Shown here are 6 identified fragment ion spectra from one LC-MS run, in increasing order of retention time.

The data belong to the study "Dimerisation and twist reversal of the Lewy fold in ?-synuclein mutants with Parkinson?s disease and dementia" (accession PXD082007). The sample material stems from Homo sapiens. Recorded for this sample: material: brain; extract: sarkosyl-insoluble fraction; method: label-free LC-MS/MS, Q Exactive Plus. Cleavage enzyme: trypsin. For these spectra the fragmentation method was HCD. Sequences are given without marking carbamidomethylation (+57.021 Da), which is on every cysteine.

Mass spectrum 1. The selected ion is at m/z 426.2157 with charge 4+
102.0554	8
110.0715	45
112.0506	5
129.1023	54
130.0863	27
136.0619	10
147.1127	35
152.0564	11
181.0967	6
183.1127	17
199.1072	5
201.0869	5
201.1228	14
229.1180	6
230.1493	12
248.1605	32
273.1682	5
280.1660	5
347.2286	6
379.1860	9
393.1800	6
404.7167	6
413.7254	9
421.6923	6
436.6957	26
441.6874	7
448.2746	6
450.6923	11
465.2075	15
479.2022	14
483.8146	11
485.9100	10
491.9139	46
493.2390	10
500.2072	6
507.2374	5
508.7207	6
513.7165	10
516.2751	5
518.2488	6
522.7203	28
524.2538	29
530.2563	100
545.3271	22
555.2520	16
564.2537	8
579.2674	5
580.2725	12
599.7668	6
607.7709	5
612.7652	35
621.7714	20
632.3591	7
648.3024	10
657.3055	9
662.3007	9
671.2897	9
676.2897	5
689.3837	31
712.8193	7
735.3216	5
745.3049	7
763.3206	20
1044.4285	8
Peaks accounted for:
147.1127,y(1) +K
248.1605,y(2) +T
347.2286,y(3) +V
448.2746,y(4) +T
545.3271,y(5) +P
273.1682,y(5)²⁺
632.3591,y(6) +S
689.3837,y(7) +G
413.7254,y(8)²⁺ +H
491.9139,y(14)³⁺
530.2563,y(15)³⁺ +D
229.1180,b(2) +LD
507.2374,b(9)²⁺
579.2674,b(11)²⁺ +GS
129.1023,y(1)-H2O
130.0863,y(1)-NH3
230.1493,y(2)-H2O
404.7167,y(8)-H2O²⁺
201.1228,a(2)
181.0967,internal PT-H2O
199.1072,internal PT
102.0554,imm. E
110.0715,imm. H
First choice: LDSSRETSHGSPTVTK (almost certain, 99%)

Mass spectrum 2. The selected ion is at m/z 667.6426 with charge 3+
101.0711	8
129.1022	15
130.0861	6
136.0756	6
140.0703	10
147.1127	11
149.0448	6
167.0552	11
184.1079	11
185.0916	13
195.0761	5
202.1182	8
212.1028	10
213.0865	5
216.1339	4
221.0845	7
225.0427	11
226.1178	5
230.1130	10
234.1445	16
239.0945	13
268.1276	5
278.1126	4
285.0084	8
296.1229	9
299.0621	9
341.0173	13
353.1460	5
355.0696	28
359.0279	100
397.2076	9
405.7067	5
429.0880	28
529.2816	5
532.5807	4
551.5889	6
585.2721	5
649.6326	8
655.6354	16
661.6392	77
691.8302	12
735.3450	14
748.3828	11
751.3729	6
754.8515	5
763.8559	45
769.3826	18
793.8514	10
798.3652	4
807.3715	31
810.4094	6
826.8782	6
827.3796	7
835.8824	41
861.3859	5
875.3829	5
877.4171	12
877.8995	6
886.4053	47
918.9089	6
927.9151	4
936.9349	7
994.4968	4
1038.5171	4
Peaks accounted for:
147.1127,y(1) +K
234.1445,y(2) +S
397.2076,y(3) +Y
810.4094,y(6) +REQ
405.7067,y(6)²⁺
1038.5171,y(8) +LD
691.8302,y(11)²⁺ +SQE
735.3450,y(12)²⁺ +S
763.8559,y(13)²⁺ +G
807.3715,y(14)²⁺ +S
835.8824,y(15)²⁺ +G
886.4053,y(16)²⁺ +T
936.9349,y(17)²⁺ +T
230.1130,b(2) +QT
927.9151,b(17)²⁺
129.1022,y(1)-H2O
130.0861,y(1)-NH3
216.1339,y(2)-H2O
754.8515,y(13)-H2O²⁺
798.3652,y(14)-H2O²⁺
826.8782,y(15)-H2O²⁺
877.8995,y(16)-NH3²⁺
212.1028,b(2)-H2O
213.0865,b(2)-NH3
793.8514,b(15)-H2O²⁺
875.3829,b(16)-H2O²⁺
918.9089,b(17)-H2O²⁺
101.0711,a(1)
202.1182,a(2)
661.6392,parent-H2O³⁺
136.0756,imm. Y
827.3796,y(15)-H2O²⁺+i
First choice: QTTGSGSSQELDREQYSK (almost certain, 99%)

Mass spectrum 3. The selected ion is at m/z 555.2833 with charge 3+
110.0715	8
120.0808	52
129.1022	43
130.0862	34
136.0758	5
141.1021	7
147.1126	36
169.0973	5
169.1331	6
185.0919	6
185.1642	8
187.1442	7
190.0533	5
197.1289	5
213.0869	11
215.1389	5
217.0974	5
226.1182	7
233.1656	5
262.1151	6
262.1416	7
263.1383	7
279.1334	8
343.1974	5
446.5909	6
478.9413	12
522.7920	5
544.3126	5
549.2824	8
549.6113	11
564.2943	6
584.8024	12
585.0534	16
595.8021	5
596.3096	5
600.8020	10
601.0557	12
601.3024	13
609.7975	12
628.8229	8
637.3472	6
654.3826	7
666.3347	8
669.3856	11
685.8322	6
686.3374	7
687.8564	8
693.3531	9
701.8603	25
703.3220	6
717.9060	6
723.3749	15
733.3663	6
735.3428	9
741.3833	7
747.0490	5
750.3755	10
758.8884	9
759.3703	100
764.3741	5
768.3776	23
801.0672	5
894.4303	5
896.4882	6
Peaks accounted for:
147.1126,y(1) +K
262.1416,y(2) +D
544.3126,y(9)²⁺
637.3472,y(11)²⁺ +GE
758.8884,y(13)²⁺ +NE
262.1151,b(2) +FN
609.7975,b(10)²⁺
666.3347,b(11)²⁺ +L
701.8603,b(12)²⁺ +A
759.3703,b(13)²⁺ +D
129.1022,y(1)-H2O
130.0862,y(1)-NH3
628.8229,y(11)-NH3²⁺
693.3531,b(12)-NH3²⁺
750.3755,b(13)-H2O²⁺
549.2824,parent-H2O³⁺
549.6113,parent-NH3³⁺
120.0808,imm. F
First choice: FNEGERVRTELADK (almost certain, 99%)

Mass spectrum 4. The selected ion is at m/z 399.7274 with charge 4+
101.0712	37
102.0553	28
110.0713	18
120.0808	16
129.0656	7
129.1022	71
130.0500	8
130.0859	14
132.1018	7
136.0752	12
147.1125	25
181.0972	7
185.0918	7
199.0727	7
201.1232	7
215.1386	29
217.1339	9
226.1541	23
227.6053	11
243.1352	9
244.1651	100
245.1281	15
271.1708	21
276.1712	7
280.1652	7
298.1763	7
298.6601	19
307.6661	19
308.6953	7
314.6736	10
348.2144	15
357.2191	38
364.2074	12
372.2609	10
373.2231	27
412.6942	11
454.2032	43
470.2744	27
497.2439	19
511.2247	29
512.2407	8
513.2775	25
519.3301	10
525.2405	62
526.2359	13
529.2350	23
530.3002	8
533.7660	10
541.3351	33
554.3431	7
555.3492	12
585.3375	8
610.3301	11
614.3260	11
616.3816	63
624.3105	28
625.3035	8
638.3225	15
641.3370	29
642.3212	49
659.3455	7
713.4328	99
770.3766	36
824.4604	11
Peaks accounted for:
147.1125,y(1) +K
244.1651,y(2) +P
372.2609,y(3) +K
519.3301,y(4) +F
616.3816,y(5) +P
308.6953,y(5)²⁺
713.4328,y(6) +P
357.2191,y(6)²⁺
243.1352,b(2) +LE
513.2775,b(4) +NR
642.3212,b(5) +E
129.1022,y(1)-H2O
130.0859,y(1)-NH3
226.1541,y(2)-H2O
824.4604,y(7)-NH3
624.3105,b(5)-H2O
215.1386,a(2)
614.3260,a(5)
373.2231,internal PFK
470.2744,internal PPFK
529.2350,internal ENRE
101.0712,imm. Q
102.0553,imm. E
120.0808,imm. F
First choice: LENREIQPPFKPK (almost certain, 99%)

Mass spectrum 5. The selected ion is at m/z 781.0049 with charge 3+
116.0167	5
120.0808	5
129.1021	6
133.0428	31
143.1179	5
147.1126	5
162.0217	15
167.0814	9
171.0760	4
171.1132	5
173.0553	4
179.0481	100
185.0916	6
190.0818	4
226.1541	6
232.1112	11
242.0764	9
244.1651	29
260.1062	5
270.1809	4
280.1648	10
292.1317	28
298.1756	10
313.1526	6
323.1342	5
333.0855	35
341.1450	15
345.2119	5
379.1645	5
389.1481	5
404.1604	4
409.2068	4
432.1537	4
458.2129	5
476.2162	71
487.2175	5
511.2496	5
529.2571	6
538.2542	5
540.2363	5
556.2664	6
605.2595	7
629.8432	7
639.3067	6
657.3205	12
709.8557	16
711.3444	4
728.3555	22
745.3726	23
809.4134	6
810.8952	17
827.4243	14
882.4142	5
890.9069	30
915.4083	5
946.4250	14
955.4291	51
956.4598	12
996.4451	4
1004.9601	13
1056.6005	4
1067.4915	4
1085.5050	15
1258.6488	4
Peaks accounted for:
147.1126,y(1) +K
244.1651,y(2) +P
345.2119,y(3) +T
629.8432,y(12)²⁺
709.8557,y(13)²⁺ +C
745.3726,y(14)²⁺ +A
810.8952,y(15)²⁺ +M
890.9069,y(16)²⁺ +C
955.4291,y(17)²⁺ +E
1004.9601,y(18)²⁺ +V
173.0553,b(2) +GD
333.0855,b(3) +C
432.1537,b(4) +V
129.1021,y(1)-H2O
226.1541,y(2)-H2O
946.4250,y(17)-H2O²⁺
996.4451,y(18)-NH3²⁺
404.1604,a(4)
389.1481,internal CVE
133.0428,imm. C(cam)
First choice: GDCVECMACSDNTVRAGLTPK (almost certain, 99%)
Another precursor seems to contribute: AVTEGAQAVEEPSIC [z=2] - b(2) 171.1132, y(1) 179.0481, y(2) 292.1317, y(3) 379.1645, y(4) 476.2162, b(6) 529.2571, y(5) 605.2595, b(7) 657.3205, b(8) 728.3555, b(9) 827.4243, b(10) 956.4598, b(11) 1085.5050

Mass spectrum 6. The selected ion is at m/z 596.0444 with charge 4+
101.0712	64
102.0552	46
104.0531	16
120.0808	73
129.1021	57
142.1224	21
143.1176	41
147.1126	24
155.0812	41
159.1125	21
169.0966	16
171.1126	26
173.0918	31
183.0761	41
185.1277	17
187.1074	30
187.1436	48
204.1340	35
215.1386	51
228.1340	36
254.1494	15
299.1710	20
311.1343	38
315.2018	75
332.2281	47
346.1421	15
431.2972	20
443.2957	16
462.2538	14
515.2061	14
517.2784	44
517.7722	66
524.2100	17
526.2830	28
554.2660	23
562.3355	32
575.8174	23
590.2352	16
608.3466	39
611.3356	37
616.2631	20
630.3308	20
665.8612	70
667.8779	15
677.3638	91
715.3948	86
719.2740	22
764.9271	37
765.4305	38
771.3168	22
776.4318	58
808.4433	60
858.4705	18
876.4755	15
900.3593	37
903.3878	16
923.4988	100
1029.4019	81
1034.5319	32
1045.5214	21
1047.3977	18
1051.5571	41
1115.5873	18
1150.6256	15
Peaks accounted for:
147.1126,y(1) +K
204.1340,y(2) +G
332.2281,y(3) +K
431.2972,y(4) +V
562.3355,y(5) +M
677.3638,y(6) +D
776.4318,y(7) +V
923.4988,y(8) +F
462.2538,y(8)²⁺
1051.5571,y(9) +Q
526.2830,y(9)²⁺
1150.6256,y(10) +V
575.8174,y(10)²⁺
611.3356,y(11)²⁺ +A
667.8779,y(12)²⁺ +I
524.2100,b(9)²⁺
129.1021,y(1)-H2O
187.1074,y(2)-NH3
315.2018,y(3)-NH3
1034.5319,y(9)-NH3
517.2784,y(9)-H2O²⁺
517.7722,y(9)-NH3²⁺
183.0761,b(2)-H2O
311.1343,b(3)-H2O
554.2660,b(5)-H2O
771.3168,b(7)-H2O
900.3593,b(8)-H2O
1029.4019,b(9)-H2O
515.2061,b(9)-H2O²⁺
102.0552,a(1)
173.0918,a(2)
143.1176,internal AV-CO
171.1126,internal AV
185.1277,internal IA
228.1340,internal VQ
299.1710,internal AVQ
346.1421,internal VDM
101.0712,imm. Q
104.0531,imm. M
120.0808,imm. F
First choice: EAQSRCGEEIAVQFVDMVKGK (almost certain, 99%)